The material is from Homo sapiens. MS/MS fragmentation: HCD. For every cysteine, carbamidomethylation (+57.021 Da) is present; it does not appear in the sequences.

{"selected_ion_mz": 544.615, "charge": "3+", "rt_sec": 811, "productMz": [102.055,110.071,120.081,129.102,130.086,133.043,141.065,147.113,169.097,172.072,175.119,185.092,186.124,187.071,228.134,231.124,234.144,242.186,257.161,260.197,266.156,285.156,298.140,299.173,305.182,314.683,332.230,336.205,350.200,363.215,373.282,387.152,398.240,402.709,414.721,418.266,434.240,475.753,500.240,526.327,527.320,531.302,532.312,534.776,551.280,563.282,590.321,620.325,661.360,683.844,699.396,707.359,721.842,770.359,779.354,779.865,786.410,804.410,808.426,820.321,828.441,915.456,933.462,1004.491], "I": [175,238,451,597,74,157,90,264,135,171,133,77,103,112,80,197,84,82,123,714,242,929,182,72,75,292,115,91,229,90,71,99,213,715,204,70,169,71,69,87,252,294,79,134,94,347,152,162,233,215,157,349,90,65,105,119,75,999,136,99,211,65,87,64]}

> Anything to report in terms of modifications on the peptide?
No, there is none to report.

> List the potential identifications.
KHPPAPAEPSSDLASK
Assignment confidence: high, 99%

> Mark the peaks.
- imm(E), 102.055
- imm(H), 110.071
- y1-H2O, 129.102
- y1-NH3, 130.086
- y1, 147.113
- internal PA, 169.097
- internal PS, 185.092
- y2, 234.144
- internal PAE, 298.140
- y3, 305.182
- b6^2+, 314.683
- b7^2+, 350.200
- b3, 363.215
- internal PSSD, 387.152
- y8^2+, 402.709
- b8^2+, 414.721
- y4, 418.266
- internal PPAPA, 434.240
- b5, 531.302
- y11^2+, 551.280
- internal PPAPAE, 563.282
- y6, 620.325
- y14^2+, 683.844
- b7, 699.396
- y7, 707.359
- y8-H2O, 786.410
- y8, 804.410
- b8, 828.441
- y9, 933.462
- y10, 1004.491

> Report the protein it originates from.
Ribosome-binding protein 1 (RRBP1, Q9P2E9), residues 1098 to 1113.

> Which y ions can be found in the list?
y1, y2, y3, y4, y6, y7, y8, y9, y10, y11 and y14.

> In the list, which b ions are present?
b3, b5, b6, b7 and b8.

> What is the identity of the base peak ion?
The ion y8 gives the peak at m/z 804.410; it corresponds to the last 8 residues (PSSDLASK), charge 1+.